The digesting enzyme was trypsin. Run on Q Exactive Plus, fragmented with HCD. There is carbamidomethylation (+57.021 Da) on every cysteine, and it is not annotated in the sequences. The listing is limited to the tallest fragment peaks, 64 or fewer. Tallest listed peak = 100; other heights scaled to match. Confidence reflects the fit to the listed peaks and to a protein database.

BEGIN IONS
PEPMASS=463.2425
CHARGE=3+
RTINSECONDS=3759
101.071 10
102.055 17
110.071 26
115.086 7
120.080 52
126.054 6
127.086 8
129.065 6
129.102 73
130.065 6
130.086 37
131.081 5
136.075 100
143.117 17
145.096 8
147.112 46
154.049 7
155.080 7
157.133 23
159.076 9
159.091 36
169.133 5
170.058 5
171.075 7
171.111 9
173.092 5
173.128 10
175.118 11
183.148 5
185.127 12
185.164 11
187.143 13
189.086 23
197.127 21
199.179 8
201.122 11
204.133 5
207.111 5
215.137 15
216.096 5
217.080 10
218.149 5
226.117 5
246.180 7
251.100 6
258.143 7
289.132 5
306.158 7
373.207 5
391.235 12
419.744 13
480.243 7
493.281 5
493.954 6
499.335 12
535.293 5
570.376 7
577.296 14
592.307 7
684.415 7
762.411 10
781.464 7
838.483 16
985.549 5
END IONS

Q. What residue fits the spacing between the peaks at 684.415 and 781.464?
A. Difference 97.049, in line with proline (P) (residue mass 97.053).

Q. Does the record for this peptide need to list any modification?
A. The answer is no.

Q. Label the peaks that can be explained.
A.
102.055 → immonium E
120.080 → immonium F
129.102 → y_1-H2O
130.086 → y_1-NH3
147.112 → y_1
159.091 → immonium W
189.086 → a_2
217.080 → b_2
246.180 → y_2
391.235 → y_7++
419.744 → y_8++
493.281 → y_9++
499.335 → y_4
570.376 → y_5
684.415 → y_6
781.464 → y_7
838.483 → y_8
985.549 → y_9

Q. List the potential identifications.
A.
  SEWFGPNAPRVK (99%)

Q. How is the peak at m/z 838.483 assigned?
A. m/z 838.483 is assigned as y_8, that is, the last 8 residues (GPNAPRVK), charge 1+.

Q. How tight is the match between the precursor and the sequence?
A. The calculated value is m/z 463.2421, and the resulting error is +0.9 ppm.

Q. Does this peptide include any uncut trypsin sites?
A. It contains 1, located after R10.

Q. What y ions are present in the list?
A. y1, y2, y4, y5, y6, y7, y8 and y9.